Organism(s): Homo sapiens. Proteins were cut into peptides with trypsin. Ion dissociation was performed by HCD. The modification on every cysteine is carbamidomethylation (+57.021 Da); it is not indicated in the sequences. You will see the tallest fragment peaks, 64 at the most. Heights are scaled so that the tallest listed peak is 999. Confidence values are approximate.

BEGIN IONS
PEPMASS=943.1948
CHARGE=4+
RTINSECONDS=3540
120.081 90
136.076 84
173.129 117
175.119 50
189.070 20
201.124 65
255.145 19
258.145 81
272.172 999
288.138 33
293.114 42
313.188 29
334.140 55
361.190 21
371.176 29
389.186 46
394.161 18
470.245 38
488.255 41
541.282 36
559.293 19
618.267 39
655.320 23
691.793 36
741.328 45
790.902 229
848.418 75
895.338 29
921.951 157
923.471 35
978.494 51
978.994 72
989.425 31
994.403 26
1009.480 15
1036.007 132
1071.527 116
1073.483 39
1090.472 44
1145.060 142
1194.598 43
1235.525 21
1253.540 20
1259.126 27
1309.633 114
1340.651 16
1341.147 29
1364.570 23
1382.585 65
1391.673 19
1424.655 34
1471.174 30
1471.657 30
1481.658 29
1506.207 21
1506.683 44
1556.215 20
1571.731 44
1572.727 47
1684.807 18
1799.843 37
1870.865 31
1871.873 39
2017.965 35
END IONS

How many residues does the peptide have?
Peptide length = 33 residues.

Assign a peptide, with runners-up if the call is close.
{"TVGMVAGDEETYEVFADLFDPVIQERHNGYDPR": "99%"}

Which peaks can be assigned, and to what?
y1: 175.119
y2: 272.172
y13 2+: 790.902
y14 2+: 848.418
y15 2+: 921.951
y16 2+: 978.494
y17 2+: 1036.007
y18 2+: 1071.527
y19 2+: 1145.060
y20 2+: 1194.598
y21 2+: 1259.126
y22 2+: 1340.651
b2: 201.124
b3: 258.145
b4: 389.186
b5: 488.255
b6: 559.293
b10: 989.425
b11: 1090.472
b12: 1253.540
b13: 1382.585
b14: 1481.658
y2-NH3: 255.145
b4-H2O: 371.176
b5-H2O: 470.245
b6-H2O: 541.282
b12-H2O: 1235.525
b13-H2O: 1364.570
a2: 173.129
a4: 361.190
internal GM: 189.070
internal VGM: 288.138
internal YE: 293.114
internal FAD: 334.140
internal ETY: 394.161
imm(F): 120.081
imm(Y): 136.076
y16 2+ 13C: 978.994
y22 2+ 13C: 1341.147

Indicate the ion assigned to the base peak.
The peak at m/z 272.172 is y2: the last 2 residues (PR), charge 1+.

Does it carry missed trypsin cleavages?
Missed sites: 1, after R26.